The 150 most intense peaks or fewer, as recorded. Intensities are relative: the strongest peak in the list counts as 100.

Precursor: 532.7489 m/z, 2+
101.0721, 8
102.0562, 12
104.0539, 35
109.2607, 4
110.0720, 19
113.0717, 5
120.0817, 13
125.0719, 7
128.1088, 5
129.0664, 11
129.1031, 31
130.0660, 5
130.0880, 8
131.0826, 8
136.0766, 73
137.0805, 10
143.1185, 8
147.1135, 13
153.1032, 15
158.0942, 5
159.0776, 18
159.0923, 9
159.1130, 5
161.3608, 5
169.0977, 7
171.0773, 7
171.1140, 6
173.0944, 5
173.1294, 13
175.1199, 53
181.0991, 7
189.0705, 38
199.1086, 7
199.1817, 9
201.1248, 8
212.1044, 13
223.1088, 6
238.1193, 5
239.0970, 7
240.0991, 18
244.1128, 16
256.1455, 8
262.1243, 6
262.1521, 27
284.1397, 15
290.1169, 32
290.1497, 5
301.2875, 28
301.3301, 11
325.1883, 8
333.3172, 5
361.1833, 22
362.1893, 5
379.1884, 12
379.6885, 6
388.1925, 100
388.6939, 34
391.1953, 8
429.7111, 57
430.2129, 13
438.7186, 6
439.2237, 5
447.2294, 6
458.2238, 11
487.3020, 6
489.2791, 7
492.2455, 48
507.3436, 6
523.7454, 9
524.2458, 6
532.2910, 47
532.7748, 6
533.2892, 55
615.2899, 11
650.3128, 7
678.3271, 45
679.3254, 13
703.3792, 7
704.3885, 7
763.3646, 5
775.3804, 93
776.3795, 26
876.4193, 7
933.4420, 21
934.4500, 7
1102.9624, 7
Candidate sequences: {"MGTPWTESR": "99%"}
Chemical formula: C45H69N13O15S
Monoisotopic mass: 1063.4757 Da
Backbone bonds with an ion: 8 of 8
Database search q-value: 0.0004
Measured neutral mass: 1063.483 Da
Peak annotations:
imm(E) 102.0562
imm(M) 104.0539
internal GT-CO 131.0826
y1-NH3 158.0942
internal GT 159.0776
imm(W) 159.0923
internal TP-CO 171.1140
y1 175.1199
internal TP-H2O 181.0991
b2 189.0705
internal TP 199.1086
internal PW-CO 256.1455
a3 262.1243
y2 262.1521
internal PW 284.1397
b3 290.1169
y6-H2O^2 379.1884
y6-H2O^2 13C 379.6885
y6^2 388.1925
y6^2 13C 388.6939
y3 391.1953
y7-H2O^2 429.7111
y7-H2O^2 13C 430.2129
y7^2 438.7186
y7^2 13C 439.2237
y8-H2O^2 458.2238
y4 492.2455
precursor-H2O^2 523.7454
precursor-H2O^2 13C 524.2458
y5 678.3271
y5 13C 679.3254
y6 775.3804
y6 13C 776.3795
y7 876.4193
y8 933.4420
y8 13C 934.4500

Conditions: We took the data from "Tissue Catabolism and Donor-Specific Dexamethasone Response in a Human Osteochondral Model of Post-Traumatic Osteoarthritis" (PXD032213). Sample origin: Homo sapiens. Pooled culture medium (50 µL) and cartilage tissue digested with trypsin; nanoLC (EASY-nLC 1000, PepMap C18 25 cm) coupled to Q Exactive HF-X, DDA, label-free top-3 peptide quantification in Proteome Discoverer. Conditions of this sample: material: explant culture medium; clinical group: normal (Collins grade 0-1); treatment: mechanical injury + TNF-alpha/IL-6/sIL-6R; dose: 60% strain impact; 25 ng/mL TNF-alpha + 50 ng/mL IL-6 + 250 ng/mL sIL-6R; time: pooled medium days 3-21; medium: low-glucose phenol red-free DMEM. Protein cleavage by trypsin. The spectra come from Q Exactive HF-X, and fragmentation was by HCD.